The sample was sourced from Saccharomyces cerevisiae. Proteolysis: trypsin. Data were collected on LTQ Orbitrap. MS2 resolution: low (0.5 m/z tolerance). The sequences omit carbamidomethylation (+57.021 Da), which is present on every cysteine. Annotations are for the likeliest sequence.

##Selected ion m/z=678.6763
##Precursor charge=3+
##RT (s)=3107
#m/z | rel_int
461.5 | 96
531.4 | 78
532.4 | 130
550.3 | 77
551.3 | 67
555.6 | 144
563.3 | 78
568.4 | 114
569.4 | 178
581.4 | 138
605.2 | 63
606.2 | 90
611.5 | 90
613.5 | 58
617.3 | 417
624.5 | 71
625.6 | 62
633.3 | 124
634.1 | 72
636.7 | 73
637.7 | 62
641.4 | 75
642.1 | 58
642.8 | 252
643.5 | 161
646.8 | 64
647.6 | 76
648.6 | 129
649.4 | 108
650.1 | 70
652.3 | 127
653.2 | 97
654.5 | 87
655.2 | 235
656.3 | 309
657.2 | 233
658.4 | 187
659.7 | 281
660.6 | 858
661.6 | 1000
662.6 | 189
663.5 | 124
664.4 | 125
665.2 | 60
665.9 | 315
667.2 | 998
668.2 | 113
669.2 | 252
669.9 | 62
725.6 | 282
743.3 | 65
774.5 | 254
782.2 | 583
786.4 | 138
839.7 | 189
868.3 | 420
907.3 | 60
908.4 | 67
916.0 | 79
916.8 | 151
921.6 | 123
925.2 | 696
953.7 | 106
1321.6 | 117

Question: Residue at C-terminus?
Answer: Lysine, K.

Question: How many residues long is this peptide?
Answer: 18 residues.

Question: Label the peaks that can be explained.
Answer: 532.4 y4; 774.5 y6; 921.6 y7; 461.5 y7++; 555.6 y9++; 1321.6 y11; 725.6 y12++; 782.2 y13++; 839.7 y14++; 868.3 y15++; 925.2 y16++; 617.3 y16+++; 655.2 y17+++; 643.5 y5-H2O; 916.0 y16-H2O++; 661.6 y11++ or y5

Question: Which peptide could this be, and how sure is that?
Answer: ANNGDIKPDSTFIEEQKK (very strong)

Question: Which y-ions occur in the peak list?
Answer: y4, y6, y7, y9, y11, y12, y13, y14, y15, y16 and y17.